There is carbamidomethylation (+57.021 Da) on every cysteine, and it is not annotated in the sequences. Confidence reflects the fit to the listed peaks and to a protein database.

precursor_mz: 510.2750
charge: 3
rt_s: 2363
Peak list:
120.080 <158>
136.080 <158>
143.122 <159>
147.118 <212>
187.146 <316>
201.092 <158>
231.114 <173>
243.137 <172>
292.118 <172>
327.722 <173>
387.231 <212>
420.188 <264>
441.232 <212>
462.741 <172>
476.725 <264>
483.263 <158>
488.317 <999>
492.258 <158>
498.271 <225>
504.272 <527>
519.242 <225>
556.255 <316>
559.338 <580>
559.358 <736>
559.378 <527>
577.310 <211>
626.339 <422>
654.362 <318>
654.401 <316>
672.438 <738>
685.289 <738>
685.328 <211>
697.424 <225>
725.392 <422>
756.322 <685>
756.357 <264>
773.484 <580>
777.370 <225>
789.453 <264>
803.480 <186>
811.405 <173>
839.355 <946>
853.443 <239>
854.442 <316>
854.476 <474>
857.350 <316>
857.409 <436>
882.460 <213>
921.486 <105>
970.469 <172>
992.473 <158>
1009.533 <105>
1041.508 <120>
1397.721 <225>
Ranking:
- HGVFDEATIATVLR [almost certain, 99%]
Modified residues: none | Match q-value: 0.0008 | Observed mass: 1527.803 Da | Order not shown by the fragments: H1-F4, T11-R14
Fragment annotation: imm F (120.080), y6-H2O(2+) (327.722), b8-H2O(2+) (420.188), b4 (441.232), b9-H2O(2+) (476.725), y4 (488.317), precursor-H2O(3+) (504.272), b5 (556.255), y5 (559.358), y6 (672.438), b6 (685.289), b7 (756.322), y7 (773.484), b8-H2O (839.355), b9 (970.469), b10 (1041.508)

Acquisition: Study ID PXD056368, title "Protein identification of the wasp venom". The sample: organism: Vespa mandarinia; material: venom sac (female wasp); extract: acetone-precipitated protein, SDS-PAGE in-gel tryptic digest. The sample was digested using trypsin. The spectra were recorded on TripleTOF 5600+.